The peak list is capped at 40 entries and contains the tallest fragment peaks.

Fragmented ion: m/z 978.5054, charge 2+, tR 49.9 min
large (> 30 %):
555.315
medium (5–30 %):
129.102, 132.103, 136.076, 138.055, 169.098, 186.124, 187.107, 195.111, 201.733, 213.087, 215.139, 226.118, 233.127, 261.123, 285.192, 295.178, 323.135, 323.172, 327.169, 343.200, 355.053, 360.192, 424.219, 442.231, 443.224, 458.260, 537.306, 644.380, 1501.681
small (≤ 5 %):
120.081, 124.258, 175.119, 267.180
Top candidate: GKVPYVSIQDGEQPPQTL [90%]
Precursor mass error: -1.9 ppm
Termini: one end was not made by the enzyme
Order not shown by the fragments: G1-K2, P4-V6, S7-Q13, P15-T17
Fragment assignments:
y1	132.103
Y immonium	136.076
b2-NH3	169.098
b2	186.124
internal VS	187.107
internal PP	195.111
y2-H2O	215.139
internal QP	226.118
internal PY-CO	233.127
internal PY	261.123
b3-H2O	267.180
b3	285.192
internal QPP	323.172
internal PQT	327.169
y3-H2O	343.200
internal VPY	360.192
internal PPQT	424.219
y4	458.260
y5-H2O	537.306
y5	555.315
b6	644.380

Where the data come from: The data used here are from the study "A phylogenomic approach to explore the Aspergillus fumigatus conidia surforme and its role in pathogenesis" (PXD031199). Recorded for this sample: material: conidial surface peptides (trypsin shaving); medium: potato dextrose agar. Digested with trypsin. The peptides were measured on Q Exactive HF.